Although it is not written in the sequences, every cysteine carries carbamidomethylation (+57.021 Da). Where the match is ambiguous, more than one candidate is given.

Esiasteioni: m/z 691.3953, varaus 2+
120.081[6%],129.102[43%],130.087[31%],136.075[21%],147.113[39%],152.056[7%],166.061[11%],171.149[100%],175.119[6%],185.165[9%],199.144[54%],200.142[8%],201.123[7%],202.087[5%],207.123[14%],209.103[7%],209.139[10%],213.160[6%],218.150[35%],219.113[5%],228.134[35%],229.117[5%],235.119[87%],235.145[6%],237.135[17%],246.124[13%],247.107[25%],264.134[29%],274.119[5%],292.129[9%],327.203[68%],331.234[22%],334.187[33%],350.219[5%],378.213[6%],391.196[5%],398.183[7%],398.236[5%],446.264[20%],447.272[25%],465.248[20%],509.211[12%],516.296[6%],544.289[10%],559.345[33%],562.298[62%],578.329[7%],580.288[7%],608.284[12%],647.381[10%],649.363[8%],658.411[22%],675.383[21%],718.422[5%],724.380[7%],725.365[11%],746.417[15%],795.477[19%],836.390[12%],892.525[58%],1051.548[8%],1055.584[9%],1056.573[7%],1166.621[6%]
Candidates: {"VVQYPHVIDIAK": 0.99}
PTMs: none | Precursor error: -0.4 ppm | Bonds covered: 10 of 11 | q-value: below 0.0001 | Protein: Tripeptide aminopeptidase (I3679_009910, A0ABD5LWR0) | Protein's organism: Proteus mirabilis | Measured neutral mass: 1380.776 Da | Stretches of unproven order: none
Ion assignments: 147.113 = y1 | 218.150 = y2 | 331.234 = y3 | 446.264 = y4 | 559.345 = y5 | 658.411 = y6 | 795.477 = y7 | 398.236 = y7^2+ | 892.525 = y8 | 1055.584 = y9 | 199.144 = b2 | 327.203 = b3 | 724.380 = b6 | 1051.548 = b9 | 129.102 = y1-H2O | 130.087 = y1-NH3 | 201.123 = y2-NH3 | 1166.621 = y10-NH3 | 171.149 = a2 | 185.165 = int(VI-CO) | 207.123 = int(PH-CO) | 209.139 = int(HV-CO) | 213.160 = int(VI) | 228.134 = int(VQ) | 229.117 = int(ID) | 235.119 = int(PH) | 237.135 = int(HV) | 264.134 = int(QY-CO) | 292.129 = int(QY) | 334.187 = int(PHV) | 350.219 = int(HVI) | 391.196 = int(VQY) | 398.183 = int(YPH) | 447.272 = int(PHVI) | 465.248 = int(HVID) | 562.298 = int(PHVID) | 675.383 = int(PHVIDI) | 136.075 = imm Y

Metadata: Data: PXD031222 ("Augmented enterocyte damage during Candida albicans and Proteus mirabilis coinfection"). The study covers Candida albicans and Proteus mirabilis HI4320. Recorded for this sample: strain: HI4320; medium: KBM cell culture medium; treatment: none (unconditioned medium); time: 5 h. Enzyme: trypsin. Run on Q Exactive HF.